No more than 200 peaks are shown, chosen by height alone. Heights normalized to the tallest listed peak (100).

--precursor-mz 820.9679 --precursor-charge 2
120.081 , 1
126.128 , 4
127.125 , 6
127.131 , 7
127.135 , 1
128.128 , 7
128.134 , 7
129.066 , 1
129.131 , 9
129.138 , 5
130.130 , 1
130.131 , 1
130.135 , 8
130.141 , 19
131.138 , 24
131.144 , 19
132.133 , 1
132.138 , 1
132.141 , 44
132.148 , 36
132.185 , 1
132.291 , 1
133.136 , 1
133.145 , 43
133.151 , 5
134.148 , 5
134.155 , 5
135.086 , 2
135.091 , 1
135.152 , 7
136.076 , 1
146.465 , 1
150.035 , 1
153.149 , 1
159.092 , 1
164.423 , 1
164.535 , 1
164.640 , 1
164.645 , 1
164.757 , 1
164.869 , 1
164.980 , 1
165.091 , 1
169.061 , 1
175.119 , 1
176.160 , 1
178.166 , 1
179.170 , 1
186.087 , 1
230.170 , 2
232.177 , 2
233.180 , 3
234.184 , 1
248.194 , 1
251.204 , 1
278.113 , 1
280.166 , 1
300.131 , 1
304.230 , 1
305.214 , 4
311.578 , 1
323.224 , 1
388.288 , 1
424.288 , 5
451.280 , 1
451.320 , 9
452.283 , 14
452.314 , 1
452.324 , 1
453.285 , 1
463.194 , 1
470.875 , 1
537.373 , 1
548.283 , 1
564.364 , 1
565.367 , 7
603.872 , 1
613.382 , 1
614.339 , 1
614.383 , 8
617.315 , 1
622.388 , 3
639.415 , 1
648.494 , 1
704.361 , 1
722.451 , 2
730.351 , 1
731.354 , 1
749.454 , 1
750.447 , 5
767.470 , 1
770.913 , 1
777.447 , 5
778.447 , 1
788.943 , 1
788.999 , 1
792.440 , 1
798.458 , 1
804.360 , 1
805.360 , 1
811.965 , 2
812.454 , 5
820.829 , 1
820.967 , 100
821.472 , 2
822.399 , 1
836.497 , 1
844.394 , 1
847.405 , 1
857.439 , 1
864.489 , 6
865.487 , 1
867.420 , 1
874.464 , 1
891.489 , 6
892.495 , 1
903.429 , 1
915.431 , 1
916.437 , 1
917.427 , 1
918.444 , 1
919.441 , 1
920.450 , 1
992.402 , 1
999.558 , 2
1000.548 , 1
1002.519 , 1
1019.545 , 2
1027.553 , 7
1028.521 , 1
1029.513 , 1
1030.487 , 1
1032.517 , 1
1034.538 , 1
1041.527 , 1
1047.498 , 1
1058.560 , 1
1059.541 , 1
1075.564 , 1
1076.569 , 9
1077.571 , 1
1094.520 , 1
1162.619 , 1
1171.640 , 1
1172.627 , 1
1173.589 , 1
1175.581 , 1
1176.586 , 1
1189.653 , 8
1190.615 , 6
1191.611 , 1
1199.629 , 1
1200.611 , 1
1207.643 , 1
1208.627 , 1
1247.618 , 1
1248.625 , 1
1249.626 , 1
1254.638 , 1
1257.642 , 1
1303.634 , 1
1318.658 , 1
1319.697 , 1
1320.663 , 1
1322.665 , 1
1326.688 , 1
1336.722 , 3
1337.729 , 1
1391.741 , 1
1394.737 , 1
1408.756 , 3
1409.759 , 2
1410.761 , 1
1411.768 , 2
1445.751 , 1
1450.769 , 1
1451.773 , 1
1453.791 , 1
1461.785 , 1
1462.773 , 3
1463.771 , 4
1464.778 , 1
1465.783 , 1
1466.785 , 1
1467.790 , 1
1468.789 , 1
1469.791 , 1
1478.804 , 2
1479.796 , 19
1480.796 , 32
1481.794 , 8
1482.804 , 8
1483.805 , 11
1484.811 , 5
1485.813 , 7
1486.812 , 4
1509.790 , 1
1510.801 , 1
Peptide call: (+304.21)-FLGQNYYK(+304.21) [almost certain, 99%]
PTMs: a TMTpro tag on the N-terminus and a TMTpro tag on K8
Molecular formula: C66[13C]14H119N13[15N]4O19
Precursor mass error: -0.4 ppm
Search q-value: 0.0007
Measured neutral mass: 1639.921 Da
Residues the ladder does not order: none
Peak assignments:
- 120.08: immonium F
- 126.13: reporter ion
- 127.13: reporter ion
- 127.13: reporter ion
- 127.14: reporter ion
- 128.13: reporter ion
- 128.13: reporter ion
- 129.13: reporter ion
- 129.14: reporter ion
- 130.13: reporter ion
- 130.13: reporter ion
- 130.14: reporter ion
- 130.14: reporter ion
- 131.14: reporter ion
- 131.14: reporter ion
- 132.14: reporter ion
- 132.14: reporter ion
- 132.15: reporter ion
- 133.14: reporter ion
- 133.15: reporter ion
- 133.15: reporter ion
- 134.15: reporter ion
- 134.16: reporter ion
- 135.15: reporter ion
- 136.08: immonium Y
- 186.09: int. GQ
- 278.11: int. NY
- 300.13: int. GQN
- 305.21: tag ion
- 424.29: a1
- 451.32: y1
- 452.28: b1
- 452.32: y1 isotope
- 453.29: b1 isotope
- 463.19: int. GQNY
- 537.37: a2
- 565.37: b2
- 614.38: y2
- 622.39: b3
- 722.45: a4
- 750.45: b4
- 777.45: y3
- 778.45: y3 isotope
- 811.97: prec-H2O++
- 812.45: prec-NH3++
- 820.97: prec++
- 821.47: prec++ isotope
- 836.50: a5
- 864.49: b5
- 865.49: b5 isotope
- 874.46: y4-NH3
- 891.49: y4
- 892.50: y4 isotope
- 999.56: a6
- 1002.52: y5-NH3
- 1019.55: y5
- 1027.55: b6
- 1059.54: y6-NH3
- 1076.57: y6
- 1077.57: y6 isotope
- 1162.62: a7
- 1173.59: b7-NH3
- 1189.65: y7
- 1190.62: b7
- 1191.61: b7 isotope

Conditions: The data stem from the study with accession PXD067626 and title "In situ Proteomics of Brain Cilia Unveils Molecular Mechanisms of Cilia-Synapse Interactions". The sample is from Mus musculus. Experimental condition: extract: streptavidin-enriched biotinylated proteins; fraction: fraction 11. The proteins underwent trypsin digestion. Method used for fragmentation: HCD.